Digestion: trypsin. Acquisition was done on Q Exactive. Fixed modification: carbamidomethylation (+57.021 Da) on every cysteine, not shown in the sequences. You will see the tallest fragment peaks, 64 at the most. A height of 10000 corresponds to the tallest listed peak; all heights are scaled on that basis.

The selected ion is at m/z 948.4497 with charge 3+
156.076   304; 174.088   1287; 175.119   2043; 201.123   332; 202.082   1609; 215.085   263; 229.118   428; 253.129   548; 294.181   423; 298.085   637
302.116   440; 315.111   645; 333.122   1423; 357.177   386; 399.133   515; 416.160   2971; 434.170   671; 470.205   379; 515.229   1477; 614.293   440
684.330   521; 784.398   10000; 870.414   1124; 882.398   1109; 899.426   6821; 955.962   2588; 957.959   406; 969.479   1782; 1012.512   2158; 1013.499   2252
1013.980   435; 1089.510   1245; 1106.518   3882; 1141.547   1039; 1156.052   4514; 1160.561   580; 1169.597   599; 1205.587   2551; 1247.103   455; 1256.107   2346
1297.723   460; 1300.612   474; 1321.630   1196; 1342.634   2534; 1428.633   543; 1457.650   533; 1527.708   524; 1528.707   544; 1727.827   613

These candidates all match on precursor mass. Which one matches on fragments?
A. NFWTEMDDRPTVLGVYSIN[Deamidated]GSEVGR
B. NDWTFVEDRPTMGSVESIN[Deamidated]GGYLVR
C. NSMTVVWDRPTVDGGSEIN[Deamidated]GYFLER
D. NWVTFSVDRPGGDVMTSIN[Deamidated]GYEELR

NSMTVVWDRPTVDGGSEIN[Deamidated]GYFLER, choice C. How many b and y ions match? 1 for A, 2 for B, 17 for C and 2 for D.

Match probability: 0.99
Identified fragments:
174.09 a2
175.12 y1
201.12 internal-TV
202.08 b2
229.12 internal-IN[Deamidated]
315.11 b3-H2O
333.12 b3
416.16 b4-H2O
434.17 b4
515.23 b5-H2O
614.29 b6-H2O
784.40 y6
882.40 y7-NH3
899.43 y7
955.96 y17++
1012.51 y8
1089.51 b9
1106.52 y19++
1141.55 y9
1156.05 y20++
1205.59 y21++
1247.10 y22-H2O++
1256.11 y22++
1321.63 y23++
1342.63 y12
1457.65 y13